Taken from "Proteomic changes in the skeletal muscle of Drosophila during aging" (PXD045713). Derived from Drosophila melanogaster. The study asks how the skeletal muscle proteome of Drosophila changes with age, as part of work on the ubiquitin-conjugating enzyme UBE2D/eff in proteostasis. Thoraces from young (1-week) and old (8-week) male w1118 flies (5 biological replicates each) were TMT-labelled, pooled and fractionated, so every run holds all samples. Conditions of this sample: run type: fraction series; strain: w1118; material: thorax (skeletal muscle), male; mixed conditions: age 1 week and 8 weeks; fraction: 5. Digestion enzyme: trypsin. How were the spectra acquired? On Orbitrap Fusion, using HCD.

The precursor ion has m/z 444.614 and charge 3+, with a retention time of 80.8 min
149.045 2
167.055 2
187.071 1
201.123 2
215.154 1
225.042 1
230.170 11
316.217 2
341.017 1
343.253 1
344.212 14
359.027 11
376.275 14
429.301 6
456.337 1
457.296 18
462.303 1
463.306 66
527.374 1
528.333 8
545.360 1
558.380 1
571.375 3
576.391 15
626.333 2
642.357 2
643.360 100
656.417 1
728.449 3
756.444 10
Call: [TMT6plex]-NIADIISK[TMT6plex]
Confidence in the match: 0.99
Alternatives: none
Modifications: a TMT 6/10/11-plex tag on the N-terminus and a TMT 6/10/11-plex tag on K8 | Molecular formula: C54[13C]8H108N12[15N]2O17 | Bonds covered: 7 of 7 | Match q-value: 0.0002 | Source protein: V-type proton ATPase subunit C (Vha44, Q9V7N5) | Protein positions: 569-576 | Protein's organism: Drosophila melanogaster
Peak annotations: internal AD = 187.071, internal IS = 201.123, intact tag = 230.170, a1+ = 316.217, b1+ = 344.212, y1+ = 376.275, a2+ = 429.301, b2+ = 457.296, y2+ = 463.306, b3+ = 528.333, y3-H2O+ = 558.380, y3+ = 576.391, b4-NH3+ = 626.333, b4+ = 643.360, a5+ = 728.449, b5+ = 756.444